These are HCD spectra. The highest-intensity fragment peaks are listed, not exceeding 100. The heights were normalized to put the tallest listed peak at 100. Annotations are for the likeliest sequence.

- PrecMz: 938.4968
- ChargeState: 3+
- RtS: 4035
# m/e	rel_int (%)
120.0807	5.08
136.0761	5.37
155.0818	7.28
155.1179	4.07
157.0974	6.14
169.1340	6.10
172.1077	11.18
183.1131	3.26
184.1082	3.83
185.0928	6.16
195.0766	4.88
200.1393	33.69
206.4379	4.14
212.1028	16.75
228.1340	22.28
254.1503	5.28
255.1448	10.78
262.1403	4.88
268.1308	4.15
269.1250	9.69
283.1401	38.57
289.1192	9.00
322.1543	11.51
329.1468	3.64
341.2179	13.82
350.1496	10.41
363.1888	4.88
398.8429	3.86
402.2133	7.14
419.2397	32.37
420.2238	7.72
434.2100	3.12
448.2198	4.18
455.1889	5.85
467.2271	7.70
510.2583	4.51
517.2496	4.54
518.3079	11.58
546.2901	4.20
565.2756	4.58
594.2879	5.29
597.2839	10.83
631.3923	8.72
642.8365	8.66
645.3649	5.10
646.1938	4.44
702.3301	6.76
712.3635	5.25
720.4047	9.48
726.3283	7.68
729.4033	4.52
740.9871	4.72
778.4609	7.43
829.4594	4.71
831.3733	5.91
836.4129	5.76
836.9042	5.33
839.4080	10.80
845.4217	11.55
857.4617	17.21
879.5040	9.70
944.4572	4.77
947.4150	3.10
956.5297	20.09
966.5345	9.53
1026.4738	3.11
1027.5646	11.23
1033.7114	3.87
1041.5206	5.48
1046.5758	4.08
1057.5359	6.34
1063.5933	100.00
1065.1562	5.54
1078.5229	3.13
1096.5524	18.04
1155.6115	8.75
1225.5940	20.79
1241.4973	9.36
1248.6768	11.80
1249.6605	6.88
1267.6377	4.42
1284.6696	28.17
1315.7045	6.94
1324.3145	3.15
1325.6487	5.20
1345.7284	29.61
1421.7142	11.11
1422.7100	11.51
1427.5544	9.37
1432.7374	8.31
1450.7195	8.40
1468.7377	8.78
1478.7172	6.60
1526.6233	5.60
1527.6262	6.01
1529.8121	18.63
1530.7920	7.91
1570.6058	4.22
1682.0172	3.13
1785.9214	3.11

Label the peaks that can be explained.
419.2397,y3
518.3079,y4
631.3923,y5
778.4609,y6
879.5040,y7
966.5345,y8
1063.5933,y9
1248.6768,y11
1345.7284,y12
1529.8121,y14
228.1340,b2
341.2179,b3
720.4047,b6
857.4617,b7
956.5297,b8
1027.5646,b9
1284.6696,b11
642.8365,b11^2
1468.7377,b13
402.2133,y3-NH3
1046.5758,y9-NH3
420.2238,b7-H2O^2
1267.6377,b11-NH3
200.1393,a2
155.0818,int PG
157.0974,int PS-CO
185.0928,int PS
283.1401,int PGQ
329.1468,int AQE
467.2271,int PSPGQ
517.2496,int LEHH
546.2901,int PSTFI
120.0807,immonium F

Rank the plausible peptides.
{"NIILEHHVAQEPSPGQPSTFIVPFR": "99%"}

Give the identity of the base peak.
m/z 1063.5933 is due to y9, that is, the last 9 residues (PSTFIVPFR), charge 1+.

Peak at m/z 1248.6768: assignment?
The peak at m/z 1248.6768 is assigned to y11, which represents the last 11 residues (GQPSTFIVPFR), charge 1+.

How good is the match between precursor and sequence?
Theoretical m/z 938.4960; mass error +0.9 ppm.